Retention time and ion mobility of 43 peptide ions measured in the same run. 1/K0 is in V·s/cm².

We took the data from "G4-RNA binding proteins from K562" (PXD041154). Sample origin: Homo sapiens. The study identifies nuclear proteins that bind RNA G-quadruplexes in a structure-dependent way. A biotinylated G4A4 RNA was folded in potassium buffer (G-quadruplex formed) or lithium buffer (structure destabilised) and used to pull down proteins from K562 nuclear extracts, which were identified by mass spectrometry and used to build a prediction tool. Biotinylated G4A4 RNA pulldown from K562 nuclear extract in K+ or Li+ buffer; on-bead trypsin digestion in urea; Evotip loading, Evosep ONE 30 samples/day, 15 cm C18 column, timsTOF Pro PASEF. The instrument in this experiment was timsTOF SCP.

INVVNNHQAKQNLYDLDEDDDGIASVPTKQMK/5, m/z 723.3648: 23.3 min, 1/K0 0.982
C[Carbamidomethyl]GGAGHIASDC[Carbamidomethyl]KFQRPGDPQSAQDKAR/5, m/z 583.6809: 11.9 min, 1/K0 0.870
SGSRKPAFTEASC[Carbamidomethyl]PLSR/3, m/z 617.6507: 14.6 min, 1/K0 0.849
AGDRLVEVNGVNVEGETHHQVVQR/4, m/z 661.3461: 17.7 min, 1/K0 0.897
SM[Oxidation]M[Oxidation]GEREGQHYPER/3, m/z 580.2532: 7.2 min, 1/K0 0.809
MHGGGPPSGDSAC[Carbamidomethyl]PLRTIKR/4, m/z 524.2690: 13.3 min, 1/K0 0.827
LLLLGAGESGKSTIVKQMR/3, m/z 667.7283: 23.8 min, 1/K0 0.965
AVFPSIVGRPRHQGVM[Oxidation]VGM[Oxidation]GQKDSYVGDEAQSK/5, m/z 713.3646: 18.5 min, 1/K0 0.969
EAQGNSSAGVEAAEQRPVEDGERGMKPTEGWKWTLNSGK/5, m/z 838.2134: 23.3 min, 1/K0 1.023
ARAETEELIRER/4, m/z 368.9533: 13.4 min, 1/K0 0.714
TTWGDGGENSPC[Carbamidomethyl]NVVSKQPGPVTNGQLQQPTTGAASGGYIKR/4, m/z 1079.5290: 22.5 min, 1/K0 1.091
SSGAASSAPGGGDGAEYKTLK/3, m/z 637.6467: 13.5 min, 1/K0 0.868
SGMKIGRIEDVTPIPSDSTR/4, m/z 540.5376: 22.7 min, 1/K0 0.881
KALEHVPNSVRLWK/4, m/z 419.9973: 18.5 min, 1/K0 0.757
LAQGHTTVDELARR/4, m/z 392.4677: 13.6 min, 1/K0 0.726
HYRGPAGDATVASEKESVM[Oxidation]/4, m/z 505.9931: 12.6 min, 1/K0 0.815
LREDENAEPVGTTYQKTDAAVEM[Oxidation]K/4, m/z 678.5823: 15.8 min, 1/K0 0.922
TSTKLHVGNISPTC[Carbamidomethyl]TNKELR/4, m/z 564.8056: 14.9 min, 1/K0 0.890
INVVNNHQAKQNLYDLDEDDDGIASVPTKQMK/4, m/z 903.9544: 23.3 min, 1/K0 1.020
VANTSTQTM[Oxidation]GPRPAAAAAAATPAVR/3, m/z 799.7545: 15.3 min, 1/K0 1.062
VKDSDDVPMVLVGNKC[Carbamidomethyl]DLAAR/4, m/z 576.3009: 23.8 min, 1/K0 0.855
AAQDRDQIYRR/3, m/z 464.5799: 8.6 min, 1/K0 0.712
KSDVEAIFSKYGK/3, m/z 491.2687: 22.7 min, 1/K0 0.796
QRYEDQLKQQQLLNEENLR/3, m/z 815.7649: 21.2 min, 1/K0 0.908
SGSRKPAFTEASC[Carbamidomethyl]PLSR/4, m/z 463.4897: 14.7 min, 1/K0 0.810
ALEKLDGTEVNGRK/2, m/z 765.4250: 12.2 min, 1/K0 1.004
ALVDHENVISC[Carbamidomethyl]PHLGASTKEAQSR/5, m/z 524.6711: 17.4 min, 1/K0 0.876
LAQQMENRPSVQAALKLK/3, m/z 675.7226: 20.1 min, 1/K0 0.955
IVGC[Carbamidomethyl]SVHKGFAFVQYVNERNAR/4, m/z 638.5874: 23.3 min, 1/K0 0.924
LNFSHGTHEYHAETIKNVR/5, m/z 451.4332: 14.2 min, 1/K0 0.753
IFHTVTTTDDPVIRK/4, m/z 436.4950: 16.8 min, 1/K0 0.756
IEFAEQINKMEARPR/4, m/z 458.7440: 22.6 min, 1/K0 0.771
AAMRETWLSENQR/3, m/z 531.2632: 19.1 min, 1/K0 0.767
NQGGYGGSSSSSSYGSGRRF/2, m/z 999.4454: 14.4 min, 1/K0 1.171
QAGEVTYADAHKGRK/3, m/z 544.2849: 6.7 min, 1/K0 0.788
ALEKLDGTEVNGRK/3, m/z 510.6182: 12.2 min, 1/K0 0.810
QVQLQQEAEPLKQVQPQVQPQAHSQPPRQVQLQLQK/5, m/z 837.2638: 22.4 min, 1/K0 1.007
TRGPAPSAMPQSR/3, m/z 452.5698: 10.3 min, 1/K0 0.710
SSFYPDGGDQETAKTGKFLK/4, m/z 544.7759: 19.7 min, 1/K0 0.862
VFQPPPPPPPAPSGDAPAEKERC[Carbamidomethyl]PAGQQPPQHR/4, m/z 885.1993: 15.8 min, 1/K0 1.075
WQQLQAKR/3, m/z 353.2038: 12.0 min, 1/K0 0.681
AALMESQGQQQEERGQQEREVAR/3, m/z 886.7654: 13.1 min, 1/K0 1.021
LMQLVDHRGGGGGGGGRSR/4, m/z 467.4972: 10.8 min, 1/K0 0.800